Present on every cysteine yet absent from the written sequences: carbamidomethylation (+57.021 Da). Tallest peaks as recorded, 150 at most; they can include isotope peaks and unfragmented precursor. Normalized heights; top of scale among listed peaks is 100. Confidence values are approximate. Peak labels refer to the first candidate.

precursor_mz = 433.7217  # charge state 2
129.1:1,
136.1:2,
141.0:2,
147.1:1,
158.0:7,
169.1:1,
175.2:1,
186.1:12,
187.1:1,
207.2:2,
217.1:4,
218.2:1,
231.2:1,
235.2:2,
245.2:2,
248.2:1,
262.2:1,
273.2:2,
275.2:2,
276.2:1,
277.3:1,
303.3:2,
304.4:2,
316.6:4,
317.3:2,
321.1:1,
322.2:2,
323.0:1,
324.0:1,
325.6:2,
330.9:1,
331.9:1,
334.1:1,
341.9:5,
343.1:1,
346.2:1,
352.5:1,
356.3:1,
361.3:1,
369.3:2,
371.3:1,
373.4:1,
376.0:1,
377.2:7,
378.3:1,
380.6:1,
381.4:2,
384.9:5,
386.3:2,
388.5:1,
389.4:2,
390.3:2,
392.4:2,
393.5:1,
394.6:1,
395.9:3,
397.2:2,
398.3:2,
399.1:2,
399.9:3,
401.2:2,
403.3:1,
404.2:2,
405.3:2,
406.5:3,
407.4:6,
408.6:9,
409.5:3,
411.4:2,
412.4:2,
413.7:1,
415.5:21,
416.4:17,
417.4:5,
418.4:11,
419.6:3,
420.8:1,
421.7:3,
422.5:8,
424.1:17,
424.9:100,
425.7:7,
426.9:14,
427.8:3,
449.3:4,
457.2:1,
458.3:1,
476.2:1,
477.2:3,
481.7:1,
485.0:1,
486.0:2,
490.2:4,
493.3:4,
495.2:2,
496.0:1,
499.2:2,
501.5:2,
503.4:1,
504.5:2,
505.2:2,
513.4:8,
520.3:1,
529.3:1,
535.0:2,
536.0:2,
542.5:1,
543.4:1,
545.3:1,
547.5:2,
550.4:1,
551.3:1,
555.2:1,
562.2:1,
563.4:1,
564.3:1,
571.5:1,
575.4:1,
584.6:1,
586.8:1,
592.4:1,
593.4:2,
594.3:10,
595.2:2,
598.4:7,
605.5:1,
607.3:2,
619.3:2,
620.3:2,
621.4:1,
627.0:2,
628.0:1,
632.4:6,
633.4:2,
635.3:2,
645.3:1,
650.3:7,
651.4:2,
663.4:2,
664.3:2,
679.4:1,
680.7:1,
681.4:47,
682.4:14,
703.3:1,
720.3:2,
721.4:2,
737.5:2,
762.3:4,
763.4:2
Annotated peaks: {"594.3": "y5", "681.4": "y6 +S", "186.1": "b2 +NA", "720.3": "b7", "158.0": "a2", "424.9": "prec-H2O 2+", "595.2": "y5 isotope", "682.4": "y6 isotope"}
Leading candidate: NASTFAQK
Conf.: 95%
Also possible: none found
Mods: none
Chemical formula: C37H59N11O13
Calculated monoisotopic mass: 865.4294 Da
Precursor error: -0.6 ppm
Matched intensity: 35%
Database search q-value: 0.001
Source protein: Peroxisomal membrane protein PEX16 (A0A8W8NBN0)
Protein positions: 74-81
Residues the ladder does not order: N1-A2, T4-Q7

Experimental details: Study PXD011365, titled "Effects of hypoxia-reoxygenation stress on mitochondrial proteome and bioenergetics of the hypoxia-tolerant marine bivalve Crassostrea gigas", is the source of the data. Material from Magallana gigas was analysed. Experimental condition: material: gill mitochondria; extract: phosphoprotein-enriched mitochondrial proteins. Digestion of the proteins employed trypsin. The fragment scans are low resolution (about ±0.5 m/z).